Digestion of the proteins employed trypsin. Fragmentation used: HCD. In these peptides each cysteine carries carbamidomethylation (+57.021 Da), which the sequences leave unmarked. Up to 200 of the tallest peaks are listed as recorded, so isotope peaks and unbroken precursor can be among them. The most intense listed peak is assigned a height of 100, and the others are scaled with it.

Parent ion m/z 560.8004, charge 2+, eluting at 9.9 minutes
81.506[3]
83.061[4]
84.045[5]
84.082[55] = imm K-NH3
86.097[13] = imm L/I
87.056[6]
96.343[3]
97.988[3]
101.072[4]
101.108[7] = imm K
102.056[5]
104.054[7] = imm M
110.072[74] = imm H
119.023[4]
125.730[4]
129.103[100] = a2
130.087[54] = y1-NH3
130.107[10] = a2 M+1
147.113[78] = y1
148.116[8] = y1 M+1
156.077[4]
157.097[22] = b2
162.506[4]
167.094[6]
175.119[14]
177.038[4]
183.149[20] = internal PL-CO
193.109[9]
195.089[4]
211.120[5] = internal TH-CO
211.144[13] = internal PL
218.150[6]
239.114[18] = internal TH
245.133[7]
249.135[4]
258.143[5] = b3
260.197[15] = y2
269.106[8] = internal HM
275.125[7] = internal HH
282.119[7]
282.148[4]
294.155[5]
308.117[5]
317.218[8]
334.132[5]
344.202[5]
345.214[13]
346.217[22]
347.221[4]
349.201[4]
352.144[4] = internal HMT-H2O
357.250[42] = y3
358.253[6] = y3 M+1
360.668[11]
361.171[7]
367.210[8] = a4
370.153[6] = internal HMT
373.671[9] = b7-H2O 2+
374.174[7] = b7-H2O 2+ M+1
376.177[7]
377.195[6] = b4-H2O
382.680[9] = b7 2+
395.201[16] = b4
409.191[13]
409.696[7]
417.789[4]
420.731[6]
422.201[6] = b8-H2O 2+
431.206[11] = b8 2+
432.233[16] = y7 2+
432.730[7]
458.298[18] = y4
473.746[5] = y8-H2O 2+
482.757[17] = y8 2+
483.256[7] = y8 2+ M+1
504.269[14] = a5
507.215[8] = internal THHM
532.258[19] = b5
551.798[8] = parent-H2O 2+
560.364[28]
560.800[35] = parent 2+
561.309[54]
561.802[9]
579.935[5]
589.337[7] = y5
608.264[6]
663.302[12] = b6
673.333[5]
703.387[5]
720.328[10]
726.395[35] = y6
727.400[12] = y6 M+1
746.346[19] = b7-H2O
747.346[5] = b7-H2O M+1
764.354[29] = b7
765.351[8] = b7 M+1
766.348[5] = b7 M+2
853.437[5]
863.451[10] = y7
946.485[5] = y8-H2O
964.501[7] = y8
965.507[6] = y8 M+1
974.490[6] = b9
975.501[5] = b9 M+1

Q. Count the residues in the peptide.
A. 10 residues in total.

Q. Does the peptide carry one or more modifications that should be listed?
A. No, none to report.

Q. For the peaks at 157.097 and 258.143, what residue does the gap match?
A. Gap 101.046: threonine (T), residue mass 101.048.

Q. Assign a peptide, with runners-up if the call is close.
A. GVTHHMTPLK (high, 99%)